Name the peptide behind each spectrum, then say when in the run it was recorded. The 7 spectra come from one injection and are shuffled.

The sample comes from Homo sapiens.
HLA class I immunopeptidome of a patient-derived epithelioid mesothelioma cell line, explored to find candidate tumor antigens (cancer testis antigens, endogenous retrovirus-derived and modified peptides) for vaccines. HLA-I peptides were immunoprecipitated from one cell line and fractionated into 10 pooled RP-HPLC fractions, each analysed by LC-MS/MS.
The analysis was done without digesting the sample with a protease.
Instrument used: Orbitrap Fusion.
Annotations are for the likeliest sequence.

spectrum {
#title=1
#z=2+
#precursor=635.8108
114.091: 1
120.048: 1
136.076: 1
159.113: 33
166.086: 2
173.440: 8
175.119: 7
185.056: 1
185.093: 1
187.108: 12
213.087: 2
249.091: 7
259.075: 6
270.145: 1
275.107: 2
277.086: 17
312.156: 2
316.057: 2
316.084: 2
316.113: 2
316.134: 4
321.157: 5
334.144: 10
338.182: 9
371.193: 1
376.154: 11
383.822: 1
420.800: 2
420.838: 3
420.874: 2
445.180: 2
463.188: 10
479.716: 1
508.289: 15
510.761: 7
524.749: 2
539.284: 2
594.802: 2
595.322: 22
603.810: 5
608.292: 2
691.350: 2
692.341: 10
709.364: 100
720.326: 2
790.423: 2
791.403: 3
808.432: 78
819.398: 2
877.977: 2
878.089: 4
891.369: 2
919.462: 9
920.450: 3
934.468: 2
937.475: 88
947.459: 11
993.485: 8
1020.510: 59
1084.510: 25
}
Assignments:
709.364  y(6)
937.475  y(8)
808.432  y(7)
1020.510  y(9)-CH4SO
159.113  a(2)
1084.510  y(9)
595.322  y(5)
277.086  int M(+15.99)E
508.289  y(4)
187.108  b(2)
376.154  int VM(+15.99)E
463.188  b(4)
692.341  y(6)-NH3
334.144  b(3)
338.182  y(2)
919.462  y(8)-H2O
249.091  int M(+15.99)E-CO
175.119  y(1)
259.075  int M(+15.99)E-H2O
603.810  precursor-CH4SO^2
321.157  y(2)-NH3
316.134  b(3)-H2O
791.403  y(7)-NH3
920.450  y(8)-NH3
790.423  y(7)-H2O
691.350  y(6)-H2O
445.180  b(4)-H2O
270.145  b(3)-CH4SO
136.076  immonium Y
Likeliest peptide: SVM(+15.99)EVNSGIYR [0.99]
Recorded at 33.6 min

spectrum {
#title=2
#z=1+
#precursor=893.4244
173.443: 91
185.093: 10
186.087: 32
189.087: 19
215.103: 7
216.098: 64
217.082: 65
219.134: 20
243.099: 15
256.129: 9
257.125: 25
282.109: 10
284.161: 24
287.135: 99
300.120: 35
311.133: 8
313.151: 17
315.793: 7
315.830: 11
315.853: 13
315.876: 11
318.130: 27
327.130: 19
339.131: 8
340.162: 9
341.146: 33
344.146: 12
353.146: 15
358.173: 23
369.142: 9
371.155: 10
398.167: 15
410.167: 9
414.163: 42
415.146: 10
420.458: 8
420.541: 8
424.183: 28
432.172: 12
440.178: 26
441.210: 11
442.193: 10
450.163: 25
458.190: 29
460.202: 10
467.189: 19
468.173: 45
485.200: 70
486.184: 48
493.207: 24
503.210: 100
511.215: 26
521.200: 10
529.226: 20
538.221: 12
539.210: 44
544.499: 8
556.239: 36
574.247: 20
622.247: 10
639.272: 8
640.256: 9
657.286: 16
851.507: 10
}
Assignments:
503.210  b(5)
287.135  int TNA
485.200  b(5)-H2O
217.082  b(2)
486.184  b(5)-NH3
414.163  b(4)-H2O
556.239  b(6)-H2O
318.130  b(3)
257.125  int NAA
358.173  int TNAA
219.134  y(2)
574.247  b(6)
189.087  a(2)
657.286  b(7)-H2O
432.172  b(4)
415.146  b(4)-NH3
Likeliest peptide: SETNAATTV [0.99]
Recorded at 26.8 min

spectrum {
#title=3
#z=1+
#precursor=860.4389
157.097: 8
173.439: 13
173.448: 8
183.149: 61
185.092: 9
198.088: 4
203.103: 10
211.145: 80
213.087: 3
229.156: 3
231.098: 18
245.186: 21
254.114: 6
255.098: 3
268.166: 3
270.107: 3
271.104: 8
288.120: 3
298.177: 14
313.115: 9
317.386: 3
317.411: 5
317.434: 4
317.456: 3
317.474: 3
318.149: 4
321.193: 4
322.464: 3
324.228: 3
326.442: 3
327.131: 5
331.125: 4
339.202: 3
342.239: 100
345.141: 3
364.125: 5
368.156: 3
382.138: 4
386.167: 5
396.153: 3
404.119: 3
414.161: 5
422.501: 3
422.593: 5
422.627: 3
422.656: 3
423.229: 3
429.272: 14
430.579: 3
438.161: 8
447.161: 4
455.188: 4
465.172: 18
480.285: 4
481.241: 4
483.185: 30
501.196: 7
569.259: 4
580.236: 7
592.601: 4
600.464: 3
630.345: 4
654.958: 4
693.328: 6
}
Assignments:
342.239  y(3)
245.186  y(2)
231.098  b(2)
298.177  int SPL
429.272  y(4)
203.103  a(2)
501.196  b(6)-H2O
327.131  b(4)-H2O
414.161  b(5)-H2O
630.345  y(7)
331.125  int EGGS
288.120  b(3)
324.228  y(3)-H2O
345.141  b(4)
Likeliest peptide: TEGGSSPLI [0.99]
Recorded at 49.6 min

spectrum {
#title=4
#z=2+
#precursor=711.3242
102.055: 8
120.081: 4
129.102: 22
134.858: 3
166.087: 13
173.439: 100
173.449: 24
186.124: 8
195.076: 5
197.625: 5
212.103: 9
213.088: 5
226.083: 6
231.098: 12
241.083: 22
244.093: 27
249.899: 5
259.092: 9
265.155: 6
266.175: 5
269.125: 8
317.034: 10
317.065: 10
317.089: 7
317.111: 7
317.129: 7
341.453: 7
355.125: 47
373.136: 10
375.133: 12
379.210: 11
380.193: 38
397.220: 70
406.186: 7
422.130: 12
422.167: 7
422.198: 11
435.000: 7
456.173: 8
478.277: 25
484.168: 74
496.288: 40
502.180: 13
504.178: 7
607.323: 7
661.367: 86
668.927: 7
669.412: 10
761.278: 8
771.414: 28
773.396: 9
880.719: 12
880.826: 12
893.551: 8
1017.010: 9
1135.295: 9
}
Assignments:
661.367  y(6)
484.168  b(4)-H2O
397.220  int PNGK
355.125  b(3)-H2O
496.288  int PNGKV
241.083  b(2)-H2O
166.087  y(1)
502.180  b(4)
375.133  int NEM
231.098  a(2)
373.136  b(3)
259.092  b(2)
269.125  int PNG
102.055  a(1)
761.278  b(6)
504.178  int ENEM
265.155  y(2)
120.081  immonium F
Likeliest peptide: EENEMQPNGKVF [0.99]
Recorded at 43.6 min

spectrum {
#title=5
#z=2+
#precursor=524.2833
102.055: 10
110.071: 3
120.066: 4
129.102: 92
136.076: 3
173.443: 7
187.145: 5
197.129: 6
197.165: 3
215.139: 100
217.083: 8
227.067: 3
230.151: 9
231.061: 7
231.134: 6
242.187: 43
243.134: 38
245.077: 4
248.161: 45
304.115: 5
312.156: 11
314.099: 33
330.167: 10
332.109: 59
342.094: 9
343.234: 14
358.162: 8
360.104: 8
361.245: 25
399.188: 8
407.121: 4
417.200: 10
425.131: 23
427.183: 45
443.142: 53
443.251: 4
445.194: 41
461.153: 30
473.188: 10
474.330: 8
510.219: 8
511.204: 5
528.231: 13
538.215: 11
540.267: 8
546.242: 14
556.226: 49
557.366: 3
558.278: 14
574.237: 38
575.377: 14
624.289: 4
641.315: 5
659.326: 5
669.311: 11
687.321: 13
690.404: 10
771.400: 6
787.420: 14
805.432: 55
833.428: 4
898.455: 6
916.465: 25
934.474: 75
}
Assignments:
215.139  a(2)
934.474  y(8)
332.109  int DDT
805.432  y(7)
556.226  b(5)-H2O
248.161  y(2)
242.187  int LK
445.194  a(4)
243.134  b(2)
574.237  b(5)
314.099  int DDT-H2O
461.153  int EDDT
916.465  y(8)-H2O
361.245  y(3)
787.420  y(7)-H2O
546.242  a(5)
343.234  y(3)-H2O
575.377  y(5)
687.321  b(6)
669.311  b(6)-H2O
102.055  y(1)-H2O
330.167  a(3)
473.188  b(4)
690.404  y(6)
230.151  y(2)-H2O
342.094  int EDD-H2O
358.162  b(3)
360.104  int EDD
474.330  y(4)
217.083  int DT
231.061  int DD
231.134  y(2)-NH3
659.326  a(6)
443.251  int DTIL
120.066  y(1)
245.077  int ED
557.366  y(5)-H2O
227.067  int ED-H2O
Likeliest peptide: IEDDTILKT [0.99]
Recorded at 43.4 min

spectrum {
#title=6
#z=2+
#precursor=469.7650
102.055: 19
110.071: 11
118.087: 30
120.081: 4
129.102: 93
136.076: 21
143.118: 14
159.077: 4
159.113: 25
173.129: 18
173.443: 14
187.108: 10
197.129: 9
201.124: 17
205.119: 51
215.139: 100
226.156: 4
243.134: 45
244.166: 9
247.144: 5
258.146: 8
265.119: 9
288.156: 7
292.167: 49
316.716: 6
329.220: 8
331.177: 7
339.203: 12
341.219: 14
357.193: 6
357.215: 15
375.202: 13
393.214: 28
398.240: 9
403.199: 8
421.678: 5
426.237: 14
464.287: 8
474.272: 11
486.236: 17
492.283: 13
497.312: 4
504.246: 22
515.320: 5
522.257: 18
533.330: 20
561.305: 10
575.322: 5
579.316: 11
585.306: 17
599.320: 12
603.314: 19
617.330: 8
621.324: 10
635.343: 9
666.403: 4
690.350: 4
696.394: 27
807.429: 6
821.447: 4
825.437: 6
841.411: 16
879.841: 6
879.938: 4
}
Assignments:
215.139  a(2)
205.119  y(2)
243.134  b(2)
118.087  y(1)
393.214  int YKT
696.394  y(6)
136.076  immonium Y
533.330  y(5)
102.055  immonium E
522.257  int EYKT
375.202  int YKT-H2O
492.283  int YKTV
187.108  y(2)-H2O
635.343  b(5)
329.220  int KTV
617.330  b(5)-H2O
288.156  int TVS
825.437  y(7)
807.429  y(7)-H2O
515.320  y(5)-H2O
821.447  b(7)
Likeliest peptide: LEYKTVSV [0.99]
Recorded at 40.1 min

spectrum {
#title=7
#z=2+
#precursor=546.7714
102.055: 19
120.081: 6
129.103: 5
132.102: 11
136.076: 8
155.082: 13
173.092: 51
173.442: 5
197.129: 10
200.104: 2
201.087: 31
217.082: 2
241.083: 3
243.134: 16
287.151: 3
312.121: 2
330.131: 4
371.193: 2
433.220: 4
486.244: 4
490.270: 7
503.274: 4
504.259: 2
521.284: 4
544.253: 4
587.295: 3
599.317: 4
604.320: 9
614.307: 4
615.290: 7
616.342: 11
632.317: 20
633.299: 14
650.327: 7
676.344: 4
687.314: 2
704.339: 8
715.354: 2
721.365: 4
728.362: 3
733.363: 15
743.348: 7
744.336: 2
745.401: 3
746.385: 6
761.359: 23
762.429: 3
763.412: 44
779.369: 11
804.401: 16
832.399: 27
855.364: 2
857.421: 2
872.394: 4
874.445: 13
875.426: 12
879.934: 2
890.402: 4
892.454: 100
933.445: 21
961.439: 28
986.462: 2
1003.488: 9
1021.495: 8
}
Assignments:
892.454  y(7)
173.092  a(2)
763.412  y(6)
201.087  b(2)
961.439  b(8)
832.399  b(7)
933.445  a(8)
102.055  immonium E
804.401  a(7)
243.134  y(2)-H2O
633.299  b(5)
874.445  y(7)-H2O
875.426  y(7)-NH3
132.102  y(1)
616.342  y(5)
1003.488  y(8)-H2O
1021.495  y(8)
704.339  b(6)
615.290  b(5)-H2O
746.385  y(6)-NH3
120.081  immonium F
503.274  int FRAQ
676.344  a(6)
330.131  b(3)
599.317  y(5)-NH3
433.220  int EFR
745.401  y(6)-H2O
312.121  b(3)-H2O
200.104  int AQ
371.193  y(3)-H2O
504.259  int EFRA
687.314  b(6)-NH3
Likeliest peptide: AEEFRAQEI [0.99]
Recorded at 39.5 min